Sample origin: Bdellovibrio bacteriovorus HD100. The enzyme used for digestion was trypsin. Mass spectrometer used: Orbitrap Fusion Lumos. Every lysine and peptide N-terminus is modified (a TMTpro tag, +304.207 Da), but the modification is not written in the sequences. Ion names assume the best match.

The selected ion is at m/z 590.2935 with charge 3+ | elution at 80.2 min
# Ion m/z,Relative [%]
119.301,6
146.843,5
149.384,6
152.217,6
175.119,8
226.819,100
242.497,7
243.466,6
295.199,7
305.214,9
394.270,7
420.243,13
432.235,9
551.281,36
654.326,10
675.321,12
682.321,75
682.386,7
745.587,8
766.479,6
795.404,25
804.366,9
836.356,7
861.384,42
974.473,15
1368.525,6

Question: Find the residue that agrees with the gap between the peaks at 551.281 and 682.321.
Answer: The gap is 131.040, which matches methionine (M), residue mass 131.040.

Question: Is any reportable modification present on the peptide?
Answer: Modifications to report: none.

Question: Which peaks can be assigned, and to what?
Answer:
y1: 175.119
y3: 432.235
y5: 675.321
y6: 804.366
y7: 861.384
y8: 974.473
b1: 420.243
b2: 551.281
b3: 682.321
b4: 795.404
a3: 654.326
intact tag: 305.214

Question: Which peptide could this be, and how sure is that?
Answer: DMMILGENEWAR, probability 99%

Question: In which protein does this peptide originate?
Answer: Soluble lytic murein transglycosylase (Bd2711, Q6MJQ8), residues 537 to 548.

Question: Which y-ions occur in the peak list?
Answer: y1, y3, y5, y6, y7 and y8.